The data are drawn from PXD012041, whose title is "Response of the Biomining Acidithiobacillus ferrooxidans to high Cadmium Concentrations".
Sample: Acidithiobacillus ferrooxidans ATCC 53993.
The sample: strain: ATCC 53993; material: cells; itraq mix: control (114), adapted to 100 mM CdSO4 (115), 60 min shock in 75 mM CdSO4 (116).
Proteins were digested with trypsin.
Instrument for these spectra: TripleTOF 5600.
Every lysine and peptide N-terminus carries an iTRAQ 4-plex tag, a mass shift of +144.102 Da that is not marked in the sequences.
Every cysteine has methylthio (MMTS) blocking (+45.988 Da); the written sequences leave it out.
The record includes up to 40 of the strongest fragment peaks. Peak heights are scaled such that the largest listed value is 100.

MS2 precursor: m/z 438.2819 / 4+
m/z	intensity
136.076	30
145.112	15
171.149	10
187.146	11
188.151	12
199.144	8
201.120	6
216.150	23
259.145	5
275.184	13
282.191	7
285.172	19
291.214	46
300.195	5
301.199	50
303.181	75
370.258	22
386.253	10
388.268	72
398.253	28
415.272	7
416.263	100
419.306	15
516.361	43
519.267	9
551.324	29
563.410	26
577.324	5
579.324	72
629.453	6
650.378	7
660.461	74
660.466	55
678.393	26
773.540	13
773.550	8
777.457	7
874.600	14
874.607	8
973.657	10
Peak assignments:
| m/z | ion |
|---|---|
| 291.21 | y1 +K |
| 563.41 | y2 +K |
| 660.47 | y3 +P |
| 773.55 | y4 +L |
| 874.60 | y5 +T |
| 973.66 | y6 +V |
| 216.15 | b1 +A |
| 303.18 | b2 +S |
| 416.26 | b3 +I |
| 579.32 | b4 +Y |
| 678.39 | b5 +V |
| 777.46 | b6 +V |
| 285.17 | b2-H2O |
| 398.25 | b3-H2O |
| 188.15 | a1 |
| 275.18 | a2 |
| 388.27 | a3 |
| 171.15 | int VV-CO |
| 199.14 | int VV |
| 370.26 | int PK |
| 136.08 | immonium Y |
Sequences that fit:
1. ASIYVVVTLPKK (confident, 99%)
Modifications: only the fixed ones | Chemical formula: C75[13C]9H144N17[15N]3O19 | Precursor error: -8.3 ppm | Bond coverage: 11 of 11 | Order taken from the database: none